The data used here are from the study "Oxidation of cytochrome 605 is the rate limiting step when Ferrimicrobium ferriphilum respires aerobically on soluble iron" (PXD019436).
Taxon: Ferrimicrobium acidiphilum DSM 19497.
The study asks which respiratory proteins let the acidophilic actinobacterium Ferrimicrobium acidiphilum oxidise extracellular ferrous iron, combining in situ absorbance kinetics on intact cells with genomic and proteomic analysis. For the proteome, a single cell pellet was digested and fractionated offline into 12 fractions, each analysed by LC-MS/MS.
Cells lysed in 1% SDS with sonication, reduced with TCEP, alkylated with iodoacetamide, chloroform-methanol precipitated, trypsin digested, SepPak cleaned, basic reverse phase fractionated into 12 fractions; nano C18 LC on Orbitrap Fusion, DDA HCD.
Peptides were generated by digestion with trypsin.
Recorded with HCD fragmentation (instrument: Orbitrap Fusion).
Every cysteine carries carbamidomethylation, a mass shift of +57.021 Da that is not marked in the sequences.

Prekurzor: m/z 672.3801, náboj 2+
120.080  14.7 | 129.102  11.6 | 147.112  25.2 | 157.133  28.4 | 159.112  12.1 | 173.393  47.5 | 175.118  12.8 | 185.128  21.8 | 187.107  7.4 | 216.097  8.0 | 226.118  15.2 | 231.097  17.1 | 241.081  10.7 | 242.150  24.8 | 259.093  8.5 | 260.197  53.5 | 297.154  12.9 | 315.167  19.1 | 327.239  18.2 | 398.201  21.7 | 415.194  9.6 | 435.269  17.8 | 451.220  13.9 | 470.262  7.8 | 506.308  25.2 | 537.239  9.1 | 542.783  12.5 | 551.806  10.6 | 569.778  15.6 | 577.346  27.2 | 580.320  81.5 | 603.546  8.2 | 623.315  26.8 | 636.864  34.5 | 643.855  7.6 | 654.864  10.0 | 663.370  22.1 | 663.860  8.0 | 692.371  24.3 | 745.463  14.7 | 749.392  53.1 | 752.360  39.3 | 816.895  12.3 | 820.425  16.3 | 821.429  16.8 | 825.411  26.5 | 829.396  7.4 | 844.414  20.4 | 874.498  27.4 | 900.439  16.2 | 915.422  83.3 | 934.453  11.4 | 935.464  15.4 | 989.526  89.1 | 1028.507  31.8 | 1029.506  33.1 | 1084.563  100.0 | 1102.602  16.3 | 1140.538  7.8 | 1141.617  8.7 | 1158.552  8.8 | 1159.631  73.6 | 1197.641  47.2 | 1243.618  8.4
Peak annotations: 147.11 is y1, 260.20 is y2, 745.46 is y6, 874.50 is y7, 989.53 is y8, 1102.60 is y9, 551.81 is y9++, 1159.63 is y10, 580.32 is y10++, 636.86 is y11++, 185.13 is b2, 242.15 is b3, 470.26 is b5, 1084.56 is b10, 542.78 is b10++, 1197.64 is b11, 129.10 is y1-H2O, 1141.62 is y10-H2O, 825.41 is b8-NH3, 157.13 is a2, 663.37 is prec-H2O++, 663.86 is prec-NH3++
Possible peptides:
1) ALGIDESRLEIK - 0.99
Mods: none; Formula: C58H102N16O20; Error: +0.0 ppm; Bonds covered: 8 of 11; From protein: Arginine--tRNA ligase (argS, A0A0D8FYN6); Location: 339-350; Organism: Ferrimicrobium acidiphilum; Neutral mass: 1342.746 Da